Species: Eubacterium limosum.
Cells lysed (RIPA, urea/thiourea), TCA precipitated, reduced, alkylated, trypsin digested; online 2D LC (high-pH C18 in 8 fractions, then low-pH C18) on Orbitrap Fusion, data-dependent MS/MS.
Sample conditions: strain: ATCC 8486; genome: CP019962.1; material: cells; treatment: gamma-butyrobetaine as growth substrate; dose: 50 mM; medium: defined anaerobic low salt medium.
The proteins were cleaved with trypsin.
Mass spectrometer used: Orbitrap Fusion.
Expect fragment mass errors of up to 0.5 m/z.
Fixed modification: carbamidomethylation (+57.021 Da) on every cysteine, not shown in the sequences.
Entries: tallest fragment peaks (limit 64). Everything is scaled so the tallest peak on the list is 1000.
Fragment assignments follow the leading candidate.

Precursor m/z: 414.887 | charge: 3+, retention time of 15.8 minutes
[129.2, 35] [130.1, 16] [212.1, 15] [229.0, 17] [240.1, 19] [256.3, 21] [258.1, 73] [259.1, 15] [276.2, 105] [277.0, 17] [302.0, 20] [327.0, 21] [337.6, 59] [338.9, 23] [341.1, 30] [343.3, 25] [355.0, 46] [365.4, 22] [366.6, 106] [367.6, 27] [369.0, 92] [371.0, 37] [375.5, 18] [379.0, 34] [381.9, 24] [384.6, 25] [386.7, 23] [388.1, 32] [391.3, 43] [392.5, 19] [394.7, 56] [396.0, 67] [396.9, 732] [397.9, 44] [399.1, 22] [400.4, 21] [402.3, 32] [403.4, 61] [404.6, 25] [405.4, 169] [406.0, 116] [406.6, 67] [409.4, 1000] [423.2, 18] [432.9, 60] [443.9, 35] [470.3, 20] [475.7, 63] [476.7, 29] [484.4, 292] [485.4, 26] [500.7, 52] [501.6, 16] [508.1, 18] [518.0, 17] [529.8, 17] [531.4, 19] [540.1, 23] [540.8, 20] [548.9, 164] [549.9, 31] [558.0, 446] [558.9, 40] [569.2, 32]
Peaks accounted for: 276.2 y2, 405.4 y3, 558.0 y9²⁺, 569.2 b5, 484.4 b8²⁺, 548.9 b9²⁺ or y9-H2O²⁺
Hits:
#1 KNNPDRLEEK (99%)
Mods: none
Formula: C51H87N17O19
Calculated mass: 1241.6364 Da
Matched intensity: 25%
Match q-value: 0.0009
From protein: Large ribosomal subunit protein bL33 (rpmG, A0AAC9QTU7)
Organism: Eubacterium limosum